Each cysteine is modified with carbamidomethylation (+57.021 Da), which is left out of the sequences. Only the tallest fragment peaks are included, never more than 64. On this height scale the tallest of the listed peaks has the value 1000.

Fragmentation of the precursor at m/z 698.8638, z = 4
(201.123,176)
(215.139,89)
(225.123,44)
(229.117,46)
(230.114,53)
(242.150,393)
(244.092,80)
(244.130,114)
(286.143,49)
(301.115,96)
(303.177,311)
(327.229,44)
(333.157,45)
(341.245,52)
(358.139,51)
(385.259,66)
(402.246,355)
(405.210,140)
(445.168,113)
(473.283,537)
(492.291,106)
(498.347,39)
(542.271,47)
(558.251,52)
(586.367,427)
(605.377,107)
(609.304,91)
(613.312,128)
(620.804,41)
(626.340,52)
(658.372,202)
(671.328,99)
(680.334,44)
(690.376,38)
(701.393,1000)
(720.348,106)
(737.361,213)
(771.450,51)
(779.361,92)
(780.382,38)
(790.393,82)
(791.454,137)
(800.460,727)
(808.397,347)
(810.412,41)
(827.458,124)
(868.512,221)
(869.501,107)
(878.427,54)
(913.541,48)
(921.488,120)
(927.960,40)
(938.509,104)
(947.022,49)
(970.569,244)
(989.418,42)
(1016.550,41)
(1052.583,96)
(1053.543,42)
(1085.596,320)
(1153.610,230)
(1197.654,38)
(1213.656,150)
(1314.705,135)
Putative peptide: LQYFGQALSGGQDLTQDGLVDLAVGAR
P(correct): 0.99
Other possibilities: none close
Mods: none
Calculated monoisotopic mass: 2791.4141 Da
Precursor mass error: +4.3 ppm
Cleavages seen: 17 of 26
Organism: Homo sapiens
Explained peaks:
ion	m/z
y3	303.177
y4	402.246
y5	473.283
y6	586.367
y7	701.393
y8	800.460
y9	913.541
y10	970.569
y11	1085.596
y12	1213.656
y13	1314.705
b2	242.150
b3	405.210
b5	609.304
b6	737.361
b7	808.397
b8	921.488
y19-NH3++	927.960
b2-NH3	225.123
b7-H2O	790.393
internal LS	201.123
internal LT	215.139
internal DL	229.117
internal TQ	230.114
internal QD	244.092
internal GQD	301.115
internal FGQ	333.157
internal GGQD	358.139

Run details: Sample origin: Homo sapiens. Proteolysis: trypsin. The fragmentation method was HCD.